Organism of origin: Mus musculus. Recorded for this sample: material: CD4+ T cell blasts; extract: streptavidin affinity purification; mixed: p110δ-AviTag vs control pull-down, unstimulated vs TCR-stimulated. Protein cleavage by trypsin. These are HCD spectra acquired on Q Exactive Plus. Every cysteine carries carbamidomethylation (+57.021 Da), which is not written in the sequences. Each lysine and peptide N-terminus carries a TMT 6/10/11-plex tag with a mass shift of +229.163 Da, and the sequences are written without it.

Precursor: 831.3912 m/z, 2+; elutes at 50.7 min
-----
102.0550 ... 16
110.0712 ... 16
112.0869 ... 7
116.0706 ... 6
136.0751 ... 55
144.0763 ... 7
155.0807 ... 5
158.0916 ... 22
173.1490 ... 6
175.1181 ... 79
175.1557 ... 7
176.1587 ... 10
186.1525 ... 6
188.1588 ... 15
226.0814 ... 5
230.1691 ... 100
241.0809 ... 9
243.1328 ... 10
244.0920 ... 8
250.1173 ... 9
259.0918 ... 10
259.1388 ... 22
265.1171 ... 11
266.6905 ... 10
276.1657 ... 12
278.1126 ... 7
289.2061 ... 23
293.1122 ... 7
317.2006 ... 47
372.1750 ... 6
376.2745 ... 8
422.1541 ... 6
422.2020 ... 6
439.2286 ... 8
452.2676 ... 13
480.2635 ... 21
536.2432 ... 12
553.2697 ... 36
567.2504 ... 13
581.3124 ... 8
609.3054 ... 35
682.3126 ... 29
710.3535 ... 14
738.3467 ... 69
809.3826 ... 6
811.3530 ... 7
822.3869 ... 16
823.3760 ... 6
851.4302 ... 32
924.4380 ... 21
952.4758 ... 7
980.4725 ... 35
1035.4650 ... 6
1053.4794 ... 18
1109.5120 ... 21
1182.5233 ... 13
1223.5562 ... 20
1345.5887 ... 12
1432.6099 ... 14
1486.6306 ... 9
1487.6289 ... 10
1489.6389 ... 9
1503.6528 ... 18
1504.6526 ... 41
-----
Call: SYEELEENYTR (0.99)
Modified residues: only the fixed ones
Explained intensity: 81%
Precursor neutral mass: 1660.768 Da
Specificity: one end was not made by the enzyme
Stretches of unproven order: none
Assigned peaks: 102.0550 = Imm-E | 112.0869 = Imm-R-NH3 | 136.0751 = Imm-Y | 158.0916 = y1-NH3 | 175.1181 = y1 | 226.0814 = internal EN-H2O | 230.1691 = cleaved tag | 241.0809 = internal EE-H2O | 243.1328 = internal EL | 244.0920 = internal EN | 250.1173 = internal NY-CO | 259.0918 = internal EE | 259.1388 = y2-NH3 | 265.1171 = internal YT | 276.1657 = y2 | 278.1126 = internal NY | 289.2061 = a1 | 293.1122 = internal YE | 317.2006 = b1 | 372.1750 = internal EEL | 422.1541 = internal YEE | 422.2020 = y3-NH3 | 439.2286 = y3 | 452.2676 = a2 | 480.2635 = b2 | 536.2432 = y4-NH3 | 553.2697 = y4 | 581.3124 = a3 | 609.3054 = b3 | 682.3126 = y5 | 710.3535 = a4 | 738.3467 = b4 | 811.3530 = y6 | 822.3869 = parent-H2O++ | 851.4302 = b5 | 924.4380 = y7 | 952.4758 = a6 | 980.4725 = b6 | 1035.4650 = y8-H2O | 1053.4794 = y8 | 1109.5120 = b7 | 1182.5233 = y9 | 1223.5562 = b8 | 1345.5887 = y10